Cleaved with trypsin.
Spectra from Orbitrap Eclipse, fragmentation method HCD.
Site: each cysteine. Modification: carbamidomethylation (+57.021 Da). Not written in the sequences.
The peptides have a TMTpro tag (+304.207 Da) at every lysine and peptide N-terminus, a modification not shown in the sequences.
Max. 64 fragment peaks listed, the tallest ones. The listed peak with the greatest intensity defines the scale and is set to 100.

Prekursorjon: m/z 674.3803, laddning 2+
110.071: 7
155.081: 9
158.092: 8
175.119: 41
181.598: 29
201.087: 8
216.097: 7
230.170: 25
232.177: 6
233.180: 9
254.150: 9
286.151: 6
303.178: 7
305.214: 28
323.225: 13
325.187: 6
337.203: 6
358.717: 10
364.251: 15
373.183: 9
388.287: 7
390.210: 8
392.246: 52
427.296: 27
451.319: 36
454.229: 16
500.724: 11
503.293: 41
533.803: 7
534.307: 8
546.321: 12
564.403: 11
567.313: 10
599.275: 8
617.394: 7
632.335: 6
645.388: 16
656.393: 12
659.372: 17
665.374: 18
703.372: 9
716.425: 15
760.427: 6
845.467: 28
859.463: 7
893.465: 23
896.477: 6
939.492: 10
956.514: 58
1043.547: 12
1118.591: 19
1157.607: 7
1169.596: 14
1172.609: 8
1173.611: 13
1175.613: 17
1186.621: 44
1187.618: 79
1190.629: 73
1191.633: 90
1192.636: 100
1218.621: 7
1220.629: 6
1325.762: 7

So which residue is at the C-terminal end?
Arginine (R)

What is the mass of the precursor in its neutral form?
Mass (neutral) 1346.746 Da, computed as (m/z − 1.00728) × 2.

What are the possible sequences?
* SPGVAELSQR: 0.99

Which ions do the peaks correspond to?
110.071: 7 [unknown]
155.081: 9 [unknown]
158.092: 8 [y1-NH3]
175.119: 41 [y1]
181.598: 29 [unknown]
201.087: 8 [unknown]
216.097: 7 [unknown]
230.170: 25 [unknown]
232.177: 6 [unknown]
233.180: 9 [unknown]
254.150: 9 [int. PGV]
286.151: 6 [y2-NH3]
303.178: 7 [y2]
305.214: 28 [whole tag]
323.225: 13 [unknown]
325.187: 6 [int. PGVA]
337.203: 6 [unknown]
358.717: 10 [unknown]
364.251: 15 [a1]
373.183: 9 [y3-NH3]
388.287: 7 [unknown]
390.210: 8 [y3]
392.246: 52 [b1]
427.296: 27 [unknown]
451.319: 36 [unknown]
454.229: 16 [int. PGVAE]
500.724: 11 [unknown]
503.293: 41 [y4]
533.803: 7 [unknown]
534.307: 8 [unknown]
546.321: 12 [b3]
564.403: 11 [unknown]
567.313: 10 [int. PGVAEL]
599.275: 8 [unknown]
617.394: 7 [a4]
632.335: 6 [y5]
645.388: 16 [b4]
656.393: 12 [unknown]
659.372: 17 [unknown]
665.374: 18 [parent-H2O++]
703.372: 9 [y6]
716.425: 15 [b5]
760.427: 6 [unknown]
845.467: 28 [b6]
859.463: 7 [y8]
893.465: 23 [unknown]
896.477: 6 [unknown]
939.492: 10 [y9-NH3]
956.514: 58 [y9]
1043.547: 12 [unknown]
1118.591: 19 [unknown]
1157.607: 7 [unknown]
1169.596: 14 [unknown]
1172.609: 8 [unknown]
1173.611: 13 [unknown]
1175.613: 17 [unknown]
1186.621: 44 [unknown]
1187.618: 79 [unknown]
1190.629: 73 [unknown]
1191.633: 90 [unknown]
1192.636: 100 [unknown]
1218.621: 7 [unknown]
1220.629: 6 [unknown]
1325.762: 7 [unknown]

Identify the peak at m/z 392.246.
m/z 392.246 is assigned as b1, that is, the first residue (S), charge 1+.